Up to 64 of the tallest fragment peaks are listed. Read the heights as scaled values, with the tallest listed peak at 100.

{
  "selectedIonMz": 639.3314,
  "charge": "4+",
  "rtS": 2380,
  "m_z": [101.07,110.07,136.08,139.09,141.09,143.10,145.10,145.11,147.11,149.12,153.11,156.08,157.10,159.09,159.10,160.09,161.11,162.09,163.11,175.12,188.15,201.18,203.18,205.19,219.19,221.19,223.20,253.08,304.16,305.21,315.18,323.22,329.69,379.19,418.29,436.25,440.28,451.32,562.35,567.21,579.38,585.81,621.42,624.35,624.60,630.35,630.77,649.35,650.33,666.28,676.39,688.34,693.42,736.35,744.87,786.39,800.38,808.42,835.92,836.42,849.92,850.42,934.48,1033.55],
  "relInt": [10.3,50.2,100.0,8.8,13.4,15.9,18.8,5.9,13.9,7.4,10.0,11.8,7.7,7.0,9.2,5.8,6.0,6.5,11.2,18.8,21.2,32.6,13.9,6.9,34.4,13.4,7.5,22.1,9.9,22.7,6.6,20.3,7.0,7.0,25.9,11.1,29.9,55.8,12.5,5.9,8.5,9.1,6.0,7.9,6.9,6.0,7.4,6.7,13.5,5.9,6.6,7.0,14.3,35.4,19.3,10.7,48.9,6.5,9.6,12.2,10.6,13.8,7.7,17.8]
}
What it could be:
1) TGRPFEFVVHEGDQVYNQK(itraq8): 99%
Molecular formula: C108[13C]7H172N31[15N]O34
Calculated monoisotopic mass: 2553.2919 Da
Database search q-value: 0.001
Observed mass: 2553.296 Da
Annotated peaks:
101.07,imm. Q
110.07,imm. H
136.08,imm. Y
315.18,b3
451.32,y1
562.35,y2-NH3
579.38,y2
585.81,b10^2
650.33,b11^2
676.39,y3-NH3
688.34,b6
693.42,y3
736.35,b13^2
800.38,b14^2
849.92,b15^2
850.42,b15^2 13C
934.48,b8
1033.55,b9

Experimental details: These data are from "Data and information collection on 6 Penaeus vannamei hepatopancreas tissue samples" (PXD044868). The sample was sourced from Penaeus vannamei. Experimental condition: material: hepatopancreas; treatment: white spot syndrome virus infection; time: 12 h post infection. The peptides come from proteins digested with trypsin. Which instrument? Q Exactive HF.